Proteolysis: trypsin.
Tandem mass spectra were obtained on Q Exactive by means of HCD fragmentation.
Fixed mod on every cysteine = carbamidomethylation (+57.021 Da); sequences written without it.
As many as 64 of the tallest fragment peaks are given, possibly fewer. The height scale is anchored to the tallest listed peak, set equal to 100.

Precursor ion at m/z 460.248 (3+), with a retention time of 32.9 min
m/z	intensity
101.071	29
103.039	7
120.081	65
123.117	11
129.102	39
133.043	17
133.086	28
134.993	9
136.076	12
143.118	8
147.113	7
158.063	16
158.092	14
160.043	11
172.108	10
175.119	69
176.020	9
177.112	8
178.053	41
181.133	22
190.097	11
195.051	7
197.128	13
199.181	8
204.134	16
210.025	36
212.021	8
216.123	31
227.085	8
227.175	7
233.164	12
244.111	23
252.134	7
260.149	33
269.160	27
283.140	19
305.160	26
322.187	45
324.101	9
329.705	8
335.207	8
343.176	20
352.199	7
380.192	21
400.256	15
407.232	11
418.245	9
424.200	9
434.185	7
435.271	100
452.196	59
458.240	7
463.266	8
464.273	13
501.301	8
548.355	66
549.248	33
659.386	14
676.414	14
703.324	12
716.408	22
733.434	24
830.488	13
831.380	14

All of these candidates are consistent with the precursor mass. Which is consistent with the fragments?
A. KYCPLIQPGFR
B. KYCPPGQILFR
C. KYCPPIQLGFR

KYCPPGQILFR, choice B. Matched b and y ions by option: 6 for A, 12 for B and 8 for C.

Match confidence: confident, 99%
Assignments:
- 101.071: imm. Q
- 120.081: imm. F
- 133.043: imm. C(cam)
- 136.076: imm. Y
- 158.092: y1-NH3
- 175.119: y1
- 199.181: internal-IL-CO
- 227.175: internal-IL
- 252.134: internal-PPG
- 283.140: internal-PGQ
- 305.160: y2-NH3
- 322.187: y2
- 324.101: internal-YC
- 380.192: internal-PPGQ
- 407.232: y7-NH3^2
- 418.245: y3-NH3
- 424.200: a3
- 434.185: b3-H2O
- 435.271: y3
- 452.196: b3
- 464.273: y8^2
- 548.355: y4
- 549.248: b4
- 659.386: y5-NH3
- 676.414: y5
- 703.324: b6
- 716.408: y6-NH3
- 733.434: y6
- 830.488: y7
- 831.380: b7